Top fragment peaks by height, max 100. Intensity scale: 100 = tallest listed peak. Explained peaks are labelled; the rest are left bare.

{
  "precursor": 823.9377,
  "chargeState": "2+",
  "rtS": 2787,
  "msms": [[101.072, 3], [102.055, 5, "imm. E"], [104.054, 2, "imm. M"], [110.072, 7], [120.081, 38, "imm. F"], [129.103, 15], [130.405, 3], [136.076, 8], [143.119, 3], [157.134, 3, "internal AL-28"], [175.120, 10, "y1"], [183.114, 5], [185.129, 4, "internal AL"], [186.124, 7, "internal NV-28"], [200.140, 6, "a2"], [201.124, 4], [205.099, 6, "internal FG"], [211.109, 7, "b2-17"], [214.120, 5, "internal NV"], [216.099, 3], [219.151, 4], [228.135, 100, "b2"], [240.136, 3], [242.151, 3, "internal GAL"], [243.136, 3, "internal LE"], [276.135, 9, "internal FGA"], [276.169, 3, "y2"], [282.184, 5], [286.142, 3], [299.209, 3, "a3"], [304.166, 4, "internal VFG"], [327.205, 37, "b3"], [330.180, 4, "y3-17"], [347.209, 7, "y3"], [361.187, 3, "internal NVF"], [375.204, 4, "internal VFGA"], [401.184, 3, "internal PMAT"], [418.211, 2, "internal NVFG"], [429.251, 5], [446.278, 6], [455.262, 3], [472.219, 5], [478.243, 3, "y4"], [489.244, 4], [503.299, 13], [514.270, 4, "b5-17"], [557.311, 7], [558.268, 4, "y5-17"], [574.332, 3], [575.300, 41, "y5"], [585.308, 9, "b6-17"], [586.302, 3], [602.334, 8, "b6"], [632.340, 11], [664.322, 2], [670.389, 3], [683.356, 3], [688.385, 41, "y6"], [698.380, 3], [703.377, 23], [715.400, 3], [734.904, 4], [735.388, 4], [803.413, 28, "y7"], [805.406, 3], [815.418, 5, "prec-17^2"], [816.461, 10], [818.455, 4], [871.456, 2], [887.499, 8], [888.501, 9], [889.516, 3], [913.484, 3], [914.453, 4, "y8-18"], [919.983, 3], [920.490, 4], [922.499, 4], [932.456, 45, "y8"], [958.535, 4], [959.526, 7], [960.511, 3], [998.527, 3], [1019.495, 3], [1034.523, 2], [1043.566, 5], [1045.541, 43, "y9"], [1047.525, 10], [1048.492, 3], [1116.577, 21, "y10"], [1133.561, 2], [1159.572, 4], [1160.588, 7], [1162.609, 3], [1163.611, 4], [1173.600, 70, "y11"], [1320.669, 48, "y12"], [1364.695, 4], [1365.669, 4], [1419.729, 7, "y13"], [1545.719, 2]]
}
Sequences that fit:
1. LNVFGALEDLPMATR, 0.99
Theoretical neutral mass: 1645.8498 Da
Error: +6.7 ppm
Protein match: Isoprenyl transferase (uppS, Q72DR0)
Location: 106-120
Stretches of unproven order: L1-N2

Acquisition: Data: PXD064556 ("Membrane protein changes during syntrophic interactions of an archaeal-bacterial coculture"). The study covers Nitratidesulfovibrio vulgaris str. Hildenborough and Methanococcus maripaludis S2. Sample conditions: material: whole cells; medium: CCMA medium, anaerobic, 37 °C; time: stationary phase. The digestion used trypsin. The mass spectrometer used was Orbitrap Exploris 480, with HCD as the fragmentation method.